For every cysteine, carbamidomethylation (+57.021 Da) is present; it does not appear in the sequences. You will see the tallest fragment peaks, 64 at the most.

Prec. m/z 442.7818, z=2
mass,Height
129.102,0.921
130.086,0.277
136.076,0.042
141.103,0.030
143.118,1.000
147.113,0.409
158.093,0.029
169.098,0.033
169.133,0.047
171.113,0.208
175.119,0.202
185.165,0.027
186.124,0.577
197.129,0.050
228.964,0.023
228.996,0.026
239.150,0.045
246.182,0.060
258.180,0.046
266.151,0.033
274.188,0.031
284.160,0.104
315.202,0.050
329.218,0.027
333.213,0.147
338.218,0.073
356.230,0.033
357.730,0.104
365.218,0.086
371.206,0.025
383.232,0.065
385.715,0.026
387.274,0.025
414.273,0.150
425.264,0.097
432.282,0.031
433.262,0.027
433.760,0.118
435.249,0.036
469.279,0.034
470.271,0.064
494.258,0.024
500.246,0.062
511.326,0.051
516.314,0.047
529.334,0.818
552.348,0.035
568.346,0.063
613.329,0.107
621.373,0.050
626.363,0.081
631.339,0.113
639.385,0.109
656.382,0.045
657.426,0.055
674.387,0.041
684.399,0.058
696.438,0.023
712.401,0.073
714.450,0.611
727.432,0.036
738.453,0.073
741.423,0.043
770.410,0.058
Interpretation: GLGKPVSVK, 0.99
Modified residues: none
Chemical formula: C40H73N11O11
Mass error: -0.1 ppm
Explained intensity: 76%
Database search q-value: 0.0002
Observed mass: 883.549 Da
Labelled peaks:
129.102,y1-H2O
130.086,y1-NH3
143.118,a2
147.113,y1
169.133,int. PV-CO
171.113,b2
186.124,int. GK
197.129,int. PV
246.182,y2
266.151,int. PVS-H2O
284.160,int. PVS
315.202,y3-H2O
329.218,y6^2+
333.213,y3
338.218,b4-H2O
356.230,b4
357.730,y7^2+
383.232,int. PVSV
414.273,y8^2+
432.282,y4
511.326,y5-H2O
529.334,y5
552.348,b6
621.373,b7-H2O
639.385,b7
657.426,y6
696.438,y7-H2O
714.450,y7
738.453,b8

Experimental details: Sample details: organism: Metallosphaera javensis and Candidatus Micrarchaeota ARM-1; material: whole cells; treatment: co-culture with symbiont ARM-1. Digestion protease: trypsin. For these measurements the instrument was Orbitrap Exploris 480 and fragmentation was done by HCD.